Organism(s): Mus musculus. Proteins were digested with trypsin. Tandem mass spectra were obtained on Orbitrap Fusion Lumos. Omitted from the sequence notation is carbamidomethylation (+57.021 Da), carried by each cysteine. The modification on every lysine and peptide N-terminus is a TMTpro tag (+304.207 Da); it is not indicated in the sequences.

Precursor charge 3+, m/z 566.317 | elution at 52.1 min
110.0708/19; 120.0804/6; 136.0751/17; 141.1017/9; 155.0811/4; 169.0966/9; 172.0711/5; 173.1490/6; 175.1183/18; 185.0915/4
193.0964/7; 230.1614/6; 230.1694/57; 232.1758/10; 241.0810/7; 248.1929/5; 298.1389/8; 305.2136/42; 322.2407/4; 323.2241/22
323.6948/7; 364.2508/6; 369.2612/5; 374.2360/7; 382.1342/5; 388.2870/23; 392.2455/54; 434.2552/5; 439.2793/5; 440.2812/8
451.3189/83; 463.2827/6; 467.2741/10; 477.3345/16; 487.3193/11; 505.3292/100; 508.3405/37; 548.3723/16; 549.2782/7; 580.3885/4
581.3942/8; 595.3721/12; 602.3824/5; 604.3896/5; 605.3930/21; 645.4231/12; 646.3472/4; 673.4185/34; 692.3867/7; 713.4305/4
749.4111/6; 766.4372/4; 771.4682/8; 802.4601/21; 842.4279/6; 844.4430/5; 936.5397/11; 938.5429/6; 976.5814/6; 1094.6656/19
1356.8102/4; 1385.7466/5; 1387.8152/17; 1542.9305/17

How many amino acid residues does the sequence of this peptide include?
11 residues in total.

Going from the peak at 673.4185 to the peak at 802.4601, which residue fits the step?
The two peaks differ by 129.0416; this matches glutamate (E), residue mass 129.0426.

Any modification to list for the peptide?
No.

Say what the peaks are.
505.3292 (b2+), 451.3189 (y1+), 392.2455 (b1+), 305.2136 (intact tag), 508.3405 (y2+), 673.4185 (b4+), 802.4601 (b5+), 477.3345 (a2+), 595.3721 (y3+), 645.4231 (a4+), 487.3193 (b2-H2O+), 141.1017 (int. PA-CO), 169.0966 (int. PA), 298.1389 (int. PAE), 692.3867 (y4-NH3+), 364.2508 (a1+), 749.4111 (y5-NH3+), 172.0711 (int. GN), 602.3824 (b3+), 766.4372 (y5+)

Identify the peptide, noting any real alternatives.
SLPAEEGNSGK
Match confidence: 0.99

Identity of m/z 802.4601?
The ion observed at m/z 802.4601 is b5+. It represents the first 5 residues (SLPAE), charge 1+.